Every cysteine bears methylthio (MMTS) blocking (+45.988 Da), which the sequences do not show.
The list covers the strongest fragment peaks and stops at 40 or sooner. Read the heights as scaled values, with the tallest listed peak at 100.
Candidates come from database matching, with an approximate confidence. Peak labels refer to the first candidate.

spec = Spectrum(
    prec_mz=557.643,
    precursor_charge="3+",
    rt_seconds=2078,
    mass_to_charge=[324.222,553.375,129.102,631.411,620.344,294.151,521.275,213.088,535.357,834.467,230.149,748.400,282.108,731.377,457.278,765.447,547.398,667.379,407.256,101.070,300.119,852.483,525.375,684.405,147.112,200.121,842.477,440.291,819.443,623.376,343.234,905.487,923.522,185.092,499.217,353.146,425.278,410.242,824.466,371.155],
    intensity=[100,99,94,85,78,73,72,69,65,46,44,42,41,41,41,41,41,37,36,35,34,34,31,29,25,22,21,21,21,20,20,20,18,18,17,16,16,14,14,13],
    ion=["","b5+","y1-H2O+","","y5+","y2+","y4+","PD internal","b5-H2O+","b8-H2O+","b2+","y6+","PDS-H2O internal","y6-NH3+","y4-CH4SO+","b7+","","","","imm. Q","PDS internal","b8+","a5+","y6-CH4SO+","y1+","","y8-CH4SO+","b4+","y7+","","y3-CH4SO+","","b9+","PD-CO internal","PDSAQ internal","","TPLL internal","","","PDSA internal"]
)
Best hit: KTPLLPDSAQVNIM[+15.9949]K, 0.50; alternatively KTPILPDSAQVNIM[+15.9949]K, 0.50

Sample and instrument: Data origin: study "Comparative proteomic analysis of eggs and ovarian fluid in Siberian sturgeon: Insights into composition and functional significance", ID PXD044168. Biological source: Acipenser baerii. Proteins were proteolysed with trypsin. MS instrument: Orbitrap Exploris 480.